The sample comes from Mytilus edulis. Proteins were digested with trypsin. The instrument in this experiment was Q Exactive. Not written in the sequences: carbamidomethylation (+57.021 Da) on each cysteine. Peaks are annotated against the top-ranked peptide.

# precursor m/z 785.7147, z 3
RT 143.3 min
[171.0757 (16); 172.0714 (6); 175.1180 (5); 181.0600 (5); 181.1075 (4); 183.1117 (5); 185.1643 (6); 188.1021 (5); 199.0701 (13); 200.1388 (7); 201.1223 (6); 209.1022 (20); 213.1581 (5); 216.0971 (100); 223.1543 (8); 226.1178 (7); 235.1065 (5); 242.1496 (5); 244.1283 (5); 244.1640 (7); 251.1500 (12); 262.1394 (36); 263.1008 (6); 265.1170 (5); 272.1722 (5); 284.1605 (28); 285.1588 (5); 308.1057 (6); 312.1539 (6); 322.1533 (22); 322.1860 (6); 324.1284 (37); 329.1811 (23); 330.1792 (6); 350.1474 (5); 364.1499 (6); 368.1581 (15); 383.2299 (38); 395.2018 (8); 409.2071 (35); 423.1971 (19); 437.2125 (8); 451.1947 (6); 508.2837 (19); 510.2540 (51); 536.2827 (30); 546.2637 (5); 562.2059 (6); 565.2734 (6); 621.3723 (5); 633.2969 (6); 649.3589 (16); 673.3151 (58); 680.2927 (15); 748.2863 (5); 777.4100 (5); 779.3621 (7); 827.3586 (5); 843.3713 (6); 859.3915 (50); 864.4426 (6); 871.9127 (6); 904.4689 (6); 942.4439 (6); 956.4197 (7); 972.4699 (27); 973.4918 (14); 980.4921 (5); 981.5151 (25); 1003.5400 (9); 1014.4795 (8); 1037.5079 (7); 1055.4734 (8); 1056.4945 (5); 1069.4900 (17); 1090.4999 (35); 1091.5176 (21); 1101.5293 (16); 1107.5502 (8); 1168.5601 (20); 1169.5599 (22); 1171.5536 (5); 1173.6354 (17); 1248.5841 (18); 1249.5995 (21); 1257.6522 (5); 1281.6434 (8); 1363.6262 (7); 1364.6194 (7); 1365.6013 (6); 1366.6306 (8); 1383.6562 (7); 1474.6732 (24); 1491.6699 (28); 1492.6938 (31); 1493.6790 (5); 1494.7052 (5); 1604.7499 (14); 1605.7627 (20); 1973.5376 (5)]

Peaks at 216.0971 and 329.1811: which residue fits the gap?
A residue mass of 113.0841, that of leucine or isoleucine (L/I), matches the observed gap of 113.0840.

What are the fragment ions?
y(2) +DK 262.14, y(3) +F 409.21, y(4) +T 510.25, y(5) +Y 673.32, y(6) +W 859.39, y(7) +L 972.47, y(8) +E 1101.53, y(9) +F 1248.58, y(10) +D 1363.63, y(11) +Q 1491.67, y(12) +I 1604.75, b(2) +TN 216.10, b(3) +L 329.18, b(8) 864.44, b(10) +QD 1107.55, b(12) +FE 1383.66, y(2)-H2O 244.13, y(11)-NH3 1474.67, b(2)-NH3 199.07, b(3)-NH3 312.15, b(10)-NH3 1090.50, b(12)-NH3 1366.63, a(2) 188.10, AH-CO internal 181.11, LV-CO internal 185.16, AH internal 209.10, LV internal 213.16, HI-CO internal 223.15, DF-CO internal 235.11, IQ internal 242.15, HI internal 251.15, DF internal 263.10, YT internal 265.12, WY-CO internal 322.15, AHI internal 322.19, DAH internal 324.13, WY internal 350.15, TFD internal 364.15, VDAH internal 423.20, DAHI internal 437.21, WYT internal 451.19, y(10) iso1 1364.62, y(12) iso1 1605.76

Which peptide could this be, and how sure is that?
TNLVDAHIQDFELWYTFDK, probability 99%

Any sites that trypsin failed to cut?
Missed sites: 0.